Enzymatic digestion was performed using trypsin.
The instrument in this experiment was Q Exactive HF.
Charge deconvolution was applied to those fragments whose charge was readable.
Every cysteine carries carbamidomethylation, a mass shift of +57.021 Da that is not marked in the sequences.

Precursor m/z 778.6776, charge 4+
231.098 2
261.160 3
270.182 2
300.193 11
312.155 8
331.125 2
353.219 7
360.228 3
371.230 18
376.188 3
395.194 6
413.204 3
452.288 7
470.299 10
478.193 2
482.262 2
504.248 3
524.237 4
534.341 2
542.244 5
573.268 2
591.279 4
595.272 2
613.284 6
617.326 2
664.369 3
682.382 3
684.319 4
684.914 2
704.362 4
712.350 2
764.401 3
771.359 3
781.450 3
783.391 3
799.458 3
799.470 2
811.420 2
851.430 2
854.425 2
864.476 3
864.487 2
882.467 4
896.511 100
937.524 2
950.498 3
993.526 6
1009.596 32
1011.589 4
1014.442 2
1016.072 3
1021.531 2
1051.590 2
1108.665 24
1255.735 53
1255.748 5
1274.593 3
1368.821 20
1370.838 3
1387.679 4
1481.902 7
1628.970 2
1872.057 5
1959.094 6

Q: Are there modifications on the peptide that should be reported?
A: No, none to report.

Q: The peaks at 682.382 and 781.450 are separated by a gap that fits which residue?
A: Spacing 99.068 -> valine (V), residue mass 99.068.

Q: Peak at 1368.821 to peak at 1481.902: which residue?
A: Spacing 113.081 -> leucine or isoleucine (L/I), residue mass 113.084.

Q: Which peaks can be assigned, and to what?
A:
m/z 231.098: internal TE
m/z 261.160: internal FL
m/z 270.182: internal VVA
m/z 300.193: b3
m/z 312.155: internal VPD
m/z 331.125: internal SGAD
m/z 353.219: b4-H2O
m/z 360.228: internal IFV
m/z 371.230: b4
m/z 376.188: internal DFL
m/z 413.204: internal PDVT
m/z 452.288: b5-H2O
m/z 470.299: b5
m/z 534.341: y4
m/z 542.244: internal PDVTE
m/z 613.284: internal PDVTEA
m/z 664.369: b7-H2O
m/z 682.382: b7
m/z 684.914: y11 2+
m/z 781.450: b8
m/z 799.458: y6
m/z 864.487: b9-H2O
m/z 896.511: y7
m/z 993.526: b10-H2O
m/z 1009.596: y8
m/z 1108.665: y9
m/z 1255.735: y10
m/z 1368.821: y11
m/z 1481.902: y12
m/z 1628.970: y13
m/z 1872.057: y16
m/z 1959.094: y17

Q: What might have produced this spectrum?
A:
1. TVVAVPDVTEAASGADFLIFVIPHQFIVR | secure, 99%

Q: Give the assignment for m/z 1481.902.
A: The signal at m/z 1481.902 is annotated y12: the last 12 residues (LIFVIPHQFIVR), charge 1+.

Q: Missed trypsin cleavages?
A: No missed sites.

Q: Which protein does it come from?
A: Glycerol-3-phosphate dehydrogenase [NAD(+)] (gpd1c, Q7T3H5), residues 72 to 100.

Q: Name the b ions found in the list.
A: b3, b4, b5, b7 and b8.